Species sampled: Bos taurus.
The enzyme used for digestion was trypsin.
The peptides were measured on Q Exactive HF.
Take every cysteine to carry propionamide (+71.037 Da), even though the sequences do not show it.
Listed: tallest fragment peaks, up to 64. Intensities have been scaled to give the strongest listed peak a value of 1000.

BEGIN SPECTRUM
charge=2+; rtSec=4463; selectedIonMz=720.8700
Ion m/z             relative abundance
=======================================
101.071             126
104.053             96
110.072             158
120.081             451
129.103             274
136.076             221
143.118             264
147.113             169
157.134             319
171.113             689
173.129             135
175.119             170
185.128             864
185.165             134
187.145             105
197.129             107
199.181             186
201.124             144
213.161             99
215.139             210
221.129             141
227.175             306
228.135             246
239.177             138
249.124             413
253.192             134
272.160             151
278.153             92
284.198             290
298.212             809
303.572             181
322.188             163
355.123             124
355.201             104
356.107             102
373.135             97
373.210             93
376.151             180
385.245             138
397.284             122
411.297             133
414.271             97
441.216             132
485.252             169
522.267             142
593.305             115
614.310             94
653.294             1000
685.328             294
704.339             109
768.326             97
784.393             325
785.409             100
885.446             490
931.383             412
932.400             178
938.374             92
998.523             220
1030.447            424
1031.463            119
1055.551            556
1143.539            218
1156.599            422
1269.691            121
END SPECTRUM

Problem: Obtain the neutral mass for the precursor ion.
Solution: With 1.00728 as the proton mass, (m/z − 1.00728) × 2 = 1439.725 Da.

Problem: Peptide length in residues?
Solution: Residues: 12.

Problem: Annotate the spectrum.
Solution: 147.113 y1 | 278.153 y2 | 441.216 y3 | 653.294 y5 | 768.326 y6 | 931.383 y7 | 1030.447 y8 | 1143.539 y9 | 185.128 b2 | 298.212 b3 | 411.297 b4 | 129.103 y1-H2O | 376.151 y6-NH3++ | 157.134 a2 | 104.053 Imm-M | 136.076 Imm-Y

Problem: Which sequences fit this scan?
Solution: ALLLVYDPDYMK (confidence 90%)
Probably mixed in: VALTGLTVAEYFR [z=2] - 171.113 b2 | 175.119 y1 | 284.198 b3 | 322.188 y2 | 385.245 b4 | 485.252 y3 | 685.328 y5 | 784.393 y6 | 885.446 y7 | 1055.551 y9 | 1156.599 y10 | 1269.691 y11